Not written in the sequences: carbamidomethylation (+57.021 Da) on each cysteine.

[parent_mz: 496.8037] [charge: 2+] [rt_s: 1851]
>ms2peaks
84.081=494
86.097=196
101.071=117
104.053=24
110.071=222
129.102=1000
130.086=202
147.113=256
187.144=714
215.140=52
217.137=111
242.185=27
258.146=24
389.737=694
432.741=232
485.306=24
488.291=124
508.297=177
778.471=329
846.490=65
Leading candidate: TLHRPLQK [90%]
Mods: none; Molecular formula: C44H77N15O11; Backbone bonds with an ion: 3 of 7; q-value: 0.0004; Protein: Exonuclease (PP_0353, Q88QY1); Residues: 80-87; Precursor neutral mass: 991.593 Da
Fragment ions: 84.081 -> imm(K-NH3) | 86.097 -> imm(L/I) | 101.071 -> imm(Q) | 110.071 -> imm(H) | 129.102 -> y1-H2O | 130.086 -> y1-NH3 | 147.113 -> y1 | 187.144 -> a2 | 215.140 -> b2 | 258.146 -> y2-NH3 | 389.737 -> y6(2+) | 485.306 -> y4 | 488.291 -> precursor-NH3(2+) | 508.297 -> b4 | 778.471 -> y6 | 846.490 -> b7

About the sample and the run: The sample under study is from Pseudomonas putida KT2440. Experimental condition: strain: PaW85 (KT2440 isogenic); material: whole cells; genotype: truA deletion; medium: M9 glucose + casamino acids; time: mid-log phase. The enzyme used for digestion was trypsin. Instrument for these spectra: LTQ Orbitrap XL.